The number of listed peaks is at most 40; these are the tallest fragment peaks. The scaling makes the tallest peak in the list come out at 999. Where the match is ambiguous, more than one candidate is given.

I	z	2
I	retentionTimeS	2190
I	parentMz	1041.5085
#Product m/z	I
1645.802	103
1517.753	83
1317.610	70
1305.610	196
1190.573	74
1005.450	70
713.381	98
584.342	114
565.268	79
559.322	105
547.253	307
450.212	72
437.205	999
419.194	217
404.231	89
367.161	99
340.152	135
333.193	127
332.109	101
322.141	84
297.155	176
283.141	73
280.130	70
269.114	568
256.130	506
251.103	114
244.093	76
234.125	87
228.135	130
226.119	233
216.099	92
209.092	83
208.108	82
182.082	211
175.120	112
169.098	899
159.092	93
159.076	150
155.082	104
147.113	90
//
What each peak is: 182.08 = y1 +Y | 269.11 = y2 +S | 340.15 = y3 +A | 437.21 = y4 +P | 565.27 = y5 +Q | 584.34 = b6 | 713.38 = b7 +E | 1190.57 = b11 | 1305.61 = b12 +D | 1517.75 = b14 +LV | 1645.80 = b15 +Q | 251.10 = y2-H2O | 322.14 = y3-H2O | 419.19 = y4-H2O | 547.25 = y5-H2O | 283.14 = b3-H2O | 159.08 = internal AS | 169.10 = internal PA | 216.10 = internal EN-CO | 226.12 = internal QP | 228.14 = internal VQ | 244.09 = internal EN | 256.13 = internal PAS | 297.16 = internal QPA | 332.11 = internal SED
Proposed sequence: DGKLGIENFSEDLVQPASY - 99%
Monoisotopic mass: 2080.9953 Da
Intensity explained: 81%
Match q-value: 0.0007
Organism: Nitrospira moscoviensis
Neutral mass: 2081.002 Da
Peptide ends: one end was not made by the enzyme
Residues the ladder does not order: D1-I6, N8-E11, L13-V14

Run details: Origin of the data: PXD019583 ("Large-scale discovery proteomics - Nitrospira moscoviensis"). Sample origin: Nitrospira moscoviensis. Recorded for this sample: strain: M-1; genome: NZ_CP011801.1; material: cells; medium: NOB mineral salts medium with nitrite; setting: membrane bioreactor, steady state; extract: membrane protein fraction (DDM solubilised). Cleavage enzyme: trypsin. Note that the instrument was Q Exactive.